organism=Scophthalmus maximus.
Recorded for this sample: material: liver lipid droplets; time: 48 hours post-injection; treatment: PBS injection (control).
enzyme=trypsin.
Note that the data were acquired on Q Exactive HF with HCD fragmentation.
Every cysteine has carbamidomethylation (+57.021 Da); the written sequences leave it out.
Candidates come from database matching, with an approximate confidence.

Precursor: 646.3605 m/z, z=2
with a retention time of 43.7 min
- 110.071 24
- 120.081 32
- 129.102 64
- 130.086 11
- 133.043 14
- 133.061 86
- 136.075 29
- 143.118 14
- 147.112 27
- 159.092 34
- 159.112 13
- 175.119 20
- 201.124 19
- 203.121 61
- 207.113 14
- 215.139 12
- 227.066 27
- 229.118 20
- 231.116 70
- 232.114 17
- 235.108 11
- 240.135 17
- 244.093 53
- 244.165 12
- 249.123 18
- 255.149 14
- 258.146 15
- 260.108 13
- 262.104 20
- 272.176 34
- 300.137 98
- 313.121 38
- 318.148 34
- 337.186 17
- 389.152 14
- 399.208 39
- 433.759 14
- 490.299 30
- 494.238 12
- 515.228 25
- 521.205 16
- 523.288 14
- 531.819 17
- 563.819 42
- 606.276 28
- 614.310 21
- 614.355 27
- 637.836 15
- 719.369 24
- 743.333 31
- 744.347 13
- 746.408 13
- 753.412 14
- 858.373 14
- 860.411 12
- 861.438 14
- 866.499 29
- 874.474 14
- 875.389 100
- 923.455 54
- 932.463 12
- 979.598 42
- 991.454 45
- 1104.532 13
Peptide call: KEERPILIM[Oxidation]F
Match confidence: 98%
Also possible: none
Molecular formula: C59H98N14O16S
Calculated mass: 1290.7006 Da
Share of listed intensity explained: 19%
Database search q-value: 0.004
Neutral mass: 1290.706 Da
Fragment annotation:
b(8): 979.598
b(9)++: 563.819
y(2): 313.121
immonium F: 120.081
b(8)++: 490.299
b(7): 866.499
p-CH4SO++: 614.355
y(2)-CH4SO: 249.123
b(2)-H2O: 240.135
b(2): 258.146
p-NH3++: 637.836
b(6): 753.412
b(7)++: 433.759